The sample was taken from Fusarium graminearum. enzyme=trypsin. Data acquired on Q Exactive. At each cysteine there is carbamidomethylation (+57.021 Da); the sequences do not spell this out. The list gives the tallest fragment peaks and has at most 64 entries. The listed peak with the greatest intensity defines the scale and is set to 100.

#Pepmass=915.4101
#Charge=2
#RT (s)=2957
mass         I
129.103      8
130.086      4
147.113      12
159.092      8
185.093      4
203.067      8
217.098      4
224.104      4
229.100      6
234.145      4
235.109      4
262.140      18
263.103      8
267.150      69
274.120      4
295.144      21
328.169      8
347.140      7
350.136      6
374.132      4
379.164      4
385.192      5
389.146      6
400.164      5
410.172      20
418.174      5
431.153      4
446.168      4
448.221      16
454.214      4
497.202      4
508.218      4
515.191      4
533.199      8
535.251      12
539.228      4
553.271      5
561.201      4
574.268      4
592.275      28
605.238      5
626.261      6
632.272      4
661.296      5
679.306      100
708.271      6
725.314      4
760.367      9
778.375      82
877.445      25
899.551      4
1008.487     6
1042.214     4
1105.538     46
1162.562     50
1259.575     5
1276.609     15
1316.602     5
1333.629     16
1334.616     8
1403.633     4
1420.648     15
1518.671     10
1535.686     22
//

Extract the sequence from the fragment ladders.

The 2+ precursor at m/z 915.4101 corresponds to a neutral mass of 1828.806 Da.

y series from the C-terminal end, starting value H2O + H+ (19.018):
y1 147.113: +128.095 = K
y2 262.140: +115.027 = D
y3 448.221: +186.081 = W
y4 535.251: +87.030 = S
y5 592.275: +57.024 = G
y6 679.306: +87.031 = S
y7 778.375: +99.069 = V
y8 877.445: +99.070 = V
y9 1008.487: +131.042 = M
y10 1105.538: +97.051 = P
y11 1162.562: +57.024 = G
y12 1276.609: +114.047 = N
y13 1333.629: +57.020 = G
y14 1420.648: +87.019 = S
y15 1535.686: +115.038 = D
Delta mass, final y ion to intact peptide (MH+): 294.13 = tentatively F + F

Reading the b ions from the N-terminus, with a proton (1.007) as the start:
b2 295.144: +294.137 = tentatively F + F
b3 410.172: +115.028 = D
b4 497.202: +87.030 = S

The steps fix [294.137 Da]DSGNGPMVVSGSWDK, where a mass stands for residues that they leave open.

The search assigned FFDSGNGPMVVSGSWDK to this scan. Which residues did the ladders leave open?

294.137 = FF (calculated 294.137)
Peptide mass: 1828.809 Da (calculated).

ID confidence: high
Peak identities: 129.103 y1-18, 130.086 y1-17, 147.113 y1, 159.092 immonium W, 203.067 DS internal, 229.100 PM internal, 235.109 FD-28 internal, 262.140 y2, 263.103 FD internal, 267.150 a2, 274.120 SW internal, 295.144 b2, 328.169 PMV internal, 350.136 FDS internal, 374.132 DSGN internal, 385.192 GPMV internal, 389.146 SWD internal, 400.164 NGPM internal, 410.172 b3, 418.174 SGSW internal, 446.168 GSWD internal, 448.221 y3, 497.202 b4, 535.251 y4, 553.271 y10^2, 574.268 y5-18, 592.275 y5, 661.296 y6-18, 679.306 y6, 708.271 b7-17, 760.367 y7-18, 778.375 y7, 877.445 y8, 1008.487 y9, 1105.538 y10, 1162.562 y11, 1259.575 y12-17, 1276.609 y12, 1316.602 y13-17, 1333.629 y13, 1403.633 y14-17, 1420.648 y14, 1518.671 y15-17, 1535.686 y15